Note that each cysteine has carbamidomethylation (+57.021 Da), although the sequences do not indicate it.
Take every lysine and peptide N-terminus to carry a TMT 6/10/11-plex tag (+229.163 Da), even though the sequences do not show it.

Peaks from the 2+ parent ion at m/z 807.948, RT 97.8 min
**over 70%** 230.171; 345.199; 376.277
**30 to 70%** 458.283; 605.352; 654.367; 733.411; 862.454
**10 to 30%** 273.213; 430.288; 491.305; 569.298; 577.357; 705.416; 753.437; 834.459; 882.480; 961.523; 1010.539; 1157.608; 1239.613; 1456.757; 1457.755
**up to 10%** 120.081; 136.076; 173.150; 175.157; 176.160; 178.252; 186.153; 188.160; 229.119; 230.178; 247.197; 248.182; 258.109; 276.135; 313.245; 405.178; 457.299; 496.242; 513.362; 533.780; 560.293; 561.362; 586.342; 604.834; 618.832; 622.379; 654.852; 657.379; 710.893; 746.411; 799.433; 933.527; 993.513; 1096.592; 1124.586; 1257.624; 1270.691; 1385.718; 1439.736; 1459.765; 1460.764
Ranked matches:
1. DIFQEVYDK	high, 99%
Mods: only the fixed ones
Chemical formula: C69[13C]8H117N13[15N]2O22
Theoretical neutral mass: 1613.8707 Da
Explained intensity: 79%
Bond coverage: 8 of 8
Taxon: Desulfitobacterium hafniense
Stretches of unproven order: none
What each peak is: y1+ +K (376.28) | y2+ +D (491.31) | y3+ +Y (654.37) | y4+ +V (753.44) | y5+ +E (882.48) | y6+ +Q (1010.54) | y7+ +F (1157.61) | y8+ +I (1270.69) | b1+ +D (345.20) | b2+ +I (458.28) | b3+ +F (605.35) | b4+ +Q (733.41) | b5+ +E (862.45) | b6+ +V (961.52) | b7+ +Y (1124.59) | b8+ +D (1239.61) | y6-NH3+ (993.51) | a2+ (430.29) | a3+ (577.36) | a4+ (705.42) | a5+ (834.46) | a6+ (933.53) | a7+ (1096.59) | prec-NH3++ (799.43) | internal EV (229.12) | internal QE (258.11) | internal FQ (276.14) | internal FQE (405.18) | imm(F) (120.08) | imm(Y) (136.08) | tag ion (230.17)

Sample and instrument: Organism(s): Desulfitobacterium hafniense DCB-2. Peptides were produced with trypsin as the protease. Instrument and fragmentation method: Orbitrap Fusion Lumos, HCD.